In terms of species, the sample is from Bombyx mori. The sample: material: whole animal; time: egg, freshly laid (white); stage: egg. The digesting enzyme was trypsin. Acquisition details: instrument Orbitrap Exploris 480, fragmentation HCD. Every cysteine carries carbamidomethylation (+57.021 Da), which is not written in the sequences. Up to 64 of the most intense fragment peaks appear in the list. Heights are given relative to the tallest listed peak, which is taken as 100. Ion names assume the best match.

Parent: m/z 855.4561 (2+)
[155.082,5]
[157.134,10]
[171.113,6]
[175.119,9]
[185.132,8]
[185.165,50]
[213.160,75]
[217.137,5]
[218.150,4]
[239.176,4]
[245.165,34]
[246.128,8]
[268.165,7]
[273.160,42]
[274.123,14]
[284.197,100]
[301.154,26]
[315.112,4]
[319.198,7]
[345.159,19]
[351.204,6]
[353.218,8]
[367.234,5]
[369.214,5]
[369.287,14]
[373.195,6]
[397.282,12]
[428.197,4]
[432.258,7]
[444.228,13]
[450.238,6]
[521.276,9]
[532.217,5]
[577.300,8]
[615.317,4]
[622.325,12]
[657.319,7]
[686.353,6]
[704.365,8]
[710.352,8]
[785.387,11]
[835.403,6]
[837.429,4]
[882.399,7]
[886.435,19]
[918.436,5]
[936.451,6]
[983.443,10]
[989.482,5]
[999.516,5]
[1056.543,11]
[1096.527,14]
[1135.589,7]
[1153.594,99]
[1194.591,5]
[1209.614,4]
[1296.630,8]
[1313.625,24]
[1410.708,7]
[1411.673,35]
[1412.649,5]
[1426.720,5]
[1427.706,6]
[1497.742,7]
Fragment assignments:
y2 +AK: 218.15
y3 +T: 319.20
y4 +M: 450.24
y5 +A: 521.28
y6 +T: 622.33
y7 +Y: 785.39
y8 +T: 886.44
y9 +L: 999.52
y10 +G: 1056.54
y11 +P: 1153.59
y11++: 577.30
y12 +C: 1313.63
y12++: 657.32
y13 +L: 1426.72
y14 +A: 1497.74
b2 +IV: 213.16
b3 +A: 284.20
b4 +L: 397.28
y11-H2O: 1135.59
a2: 185.17
a4: 369.29
int PG: 155.08
int VA: 171.11
int LC-CO: 246.13
int PGL: 268.17
int LC: 274.12
int CPG: 315.11
int ALC: 345.16
int PGLT: 369.21
int LCPG: 428.20
int VALC: 444.23
Peptide call: IVALCPGLTYTAMTAK
Confidence: secure, 99%
Elemental formula: C76H128N18O22S2 | Monoisotopic mass: 1708.8892 Da | Error: +4.9 ppm | Share of listed intensity explained: 64% | Bond coverage: 13 of 15 | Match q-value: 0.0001 | Protein match: Alcohol dehydrogenase (101745452, A0A8R2AM10) | Protein positions: 199-214 | Protein's organism: Bombyx mori | Observed mass: 1708.898 Da | Residues whose order the peaks leave open: I1-V2, A15-K16